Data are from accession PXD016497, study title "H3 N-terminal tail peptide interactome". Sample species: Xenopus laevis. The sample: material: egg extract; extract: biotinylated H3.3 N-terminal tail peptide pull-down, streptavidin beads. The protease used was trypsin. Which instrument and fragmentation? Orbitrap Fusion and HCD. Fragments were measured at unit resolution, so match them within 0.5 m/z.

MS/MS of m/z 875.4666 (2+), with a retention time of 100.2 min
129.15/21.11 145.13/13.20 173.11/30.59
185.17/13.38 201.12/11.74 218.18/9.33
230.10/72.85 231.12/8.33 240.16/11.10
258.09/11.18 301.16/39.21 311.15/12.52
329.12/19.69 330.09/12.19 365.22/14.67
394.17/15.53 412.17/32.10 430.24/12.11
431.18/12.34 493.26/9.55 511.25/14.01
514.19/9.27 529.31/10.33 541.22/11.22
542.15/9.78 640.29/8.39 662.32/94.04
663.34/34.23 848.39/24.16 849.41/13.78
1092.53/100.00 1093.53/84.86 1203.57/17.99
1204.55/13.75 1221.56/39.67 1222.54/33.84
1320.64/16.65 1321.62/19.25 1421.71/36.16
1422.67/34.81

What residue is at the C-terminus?
K, that is, lysine.

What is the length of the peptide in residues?
16 residues.

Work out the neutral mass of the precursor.
Mass (neutral) 1748.919 Da, computed as (m/z − 1.00728) × 2.

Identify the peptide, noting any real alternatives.
TAGVTVEPFWPSLFAK [99%]

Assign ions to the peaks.
145.13 [a2], 173.11 [b2], 201.12 [y2-17], 218.18 [y2], 230.10 [b3], 301.16 [a4], 311.15 [b4-18], 329.12 [b4], 365.22 [y3], 412.17 [b5-18], 430.24 [b5], 511.25 [b6-18], 529.31 [b6], 640.29 [b7-18], 662.32 [y6], 663.34 [y6 isotope], 848.39 [y7], 849.41 [y7 isotope], 1092.53 [y9], 1093.53 [y9 isotope], 1203.57 [y10-18], 1221.56 [y10], 1222.54 [y10 isotope], 1320.64 [y11], 1421.71 [y12], 1422.67 [y12 isotope]

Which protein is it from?
Large ribosomal subunit protein P1 (rplp1.L, Q6P699), residues 34 to 49 (not unique: other genes encoding it, 1).

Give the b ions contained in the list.
b2, b3, b4, b5 and b6.

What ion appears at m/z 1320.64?
mz=1320.64; ion=y11; description=the last 11 residues (VEPFWPSLFAK), charge 1+

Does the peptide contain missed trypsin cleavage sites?
The peptide contains none.